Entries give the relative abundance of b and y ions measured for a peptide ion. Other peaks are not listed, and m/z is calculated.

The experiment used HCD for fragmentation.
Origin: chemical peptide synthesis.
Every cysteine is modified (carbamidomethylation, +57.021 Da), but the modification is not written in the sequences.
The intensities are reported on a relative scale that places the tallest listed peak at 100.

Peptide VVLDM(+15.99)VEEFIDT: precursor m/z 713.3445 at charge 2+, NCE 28
120.066 / 34 = y1
199.144 / 56 = b2
235.092 / 100 = y2
312.228 / 7 = b3
348.177 / 8 = y3
427.255 / 7 = b4
495.245 / 5 = y4
574.291 / 20 = b5
624.288 / 1 = y5
673.359 / 22 = b6
753.330 / 2 = y6
802.401 / 19 = b7
931.444 / 59 = b8
1078.513 / 60 = b9
1191.597 / 9 = b10
1306.624 / 2 = b11

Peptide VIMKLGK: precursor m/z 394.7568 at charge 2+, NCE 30
147.113 / 38 = y1
204.134 / 12 = y2
213.160 / 22 = b2
317.218 / 44 = y3
345.223 / 10 = y6++
445.313 / 18 = y4
472.295 / 2 = b4
576.354 / 100 = y5
689.438 / 39 = y6

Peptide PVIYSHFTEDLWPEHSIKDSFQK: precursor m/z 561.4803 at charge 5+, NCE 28
147.113 / 4 = y1
197.128 / 9 = b2
275.171 / 1 = y2
310.213 / 3 = b3
349.187 / 2 = b6++
422.721 / 1 = b7++
439.226 / 23 = y11+++
473.245 / 3 = b8++
476.759 / 1 = y8++
509.272 / 5 = y4
537.766 / 2 = b9++
545.288 / 13 = y9++
595.280 / 58 = b10++
609.809 / 4 = y10++
624.299 / 5 = y5
651.822 / 7 = b11++
658.336 / 100 = y11++
697.367 / 2 = b6
751.375 / 6 = y12++
752.394 / 5 = y6
832.061 / 2 = y20+++
952.510 / 3 = y8
1189.552 / 9 = b10
1191.574 / 2 = b20++
1302.636 / 1 = b11

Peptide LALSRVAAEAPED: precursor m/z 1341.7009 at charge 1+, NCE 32
185.128 / 7 = b2
298.213 / 7 = b3
360.140 / 25 = y3
385.245 / 7 = b4
431.177 / 6 = y4
541.346 / 31 = b5
640.414 / 10 = b6
711.451 / 10 = b7
782.488 / 11 = b8
911.531 / 100 = b9
957.464 / 4 = y9
982.568 / 29 = b10
1044.496 / 10 = y10
1157.580 / 5 = y11
1208.663 / 57 = b12

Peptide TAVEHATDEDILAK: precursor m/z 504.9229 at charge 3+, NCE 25
147.113 / 3 = y1
173.092 / 33 = b2
218.150 / 5 = y2
222.663 / 1 = y4++
269.635 / 2 = b5++
272.160 / 1 = b3
280.176 / 1 = y5++
305.153 / 2 = b6++
331.234 / 4 = y3
344.697 / 1 = y6++
355.677 / 1 = b7++
401.203 / 1 = b4
402.211 / 1 = y7++
413.190 / 1 = b8++
444.318 / 4 = y4
452.735 / 1 = y8++
477.712 / 1 = b9++
488.253 / 1 = y9++
535.225 / 1 = b10++
538.262 / 3 = b5
556.783 / 22 = y10++
559.345 / 3 = y5
591.767 / 1 = b11++
609.299 / 1 = b6
621.304 / 13 = y11++
648.309 / 1 = b12++
670.838 / 100 = y12++
688.388 / 3 = y6
706.357 / 38 = y13++
710.347 / 1 = b7
803.415 / 3 = y7
825.374 / 1 = b8
904.462 / 5 = y8
954.416 / 1 = b9
975.499 / 4 = y9
1069.443 / 1 = b10
1112.558 / 1 = y10
1182.527 / 1 = b11
1241.601 / 1 = y11

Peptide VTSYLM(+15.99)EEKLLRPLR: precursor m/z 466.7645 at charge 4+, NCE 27
175.119 / 1 = y1
201.123 / 15 = b2
271.182 / 1 = y4++
288.155 / 1 = b3
299.212 / 1 = y7+++
327.724 / 1 = y5++
342.226 / 1 = y8+++
384.266 / 1 = y6++
385.256 / 1 = y3
434.252 / 3 = y10+++
448.314 / 4 = y7++
451.219 / 1 = b4
471.946 / 18 = y11+++
512.835 / 4 = y8++
526.301 / 21 = y12+++
555.312 / 100 = y13+++
564.303 / 1 = b5
577.356 / 9 = y9++
588.994 / 64 = y14+++
650.874 / 18 = y10++
707.416 / 18 = y11++
788.948 / 6 = y12++
832.464 / 1 = y13++

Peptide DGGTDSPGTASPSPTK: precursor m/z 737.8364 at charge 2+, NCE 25
147.113 / 3 = y1
173.056 / 2 = b2
230.077 / 8 = b3
331.125 / 13 = b4
345.213 / 9 = y3
446.152 / 12 = b5
471.748 / 6 = y10++
515.264 / 3 = y11++
529.298 / 20 = y5
533.184 / 24 = b6
616.330 / 20 = y6
623.302 / 4 = y13++
651.812 / 7 = y14++
680.323 / 6 = y15++
687.367 / 10 = y7
845.436 / 9 = y9
859.343 / 4 = b10
942.489 / 100 = y10
946.375 / 5 = b11
1029.521 / 29 = y11
1144.548 / 19 = y12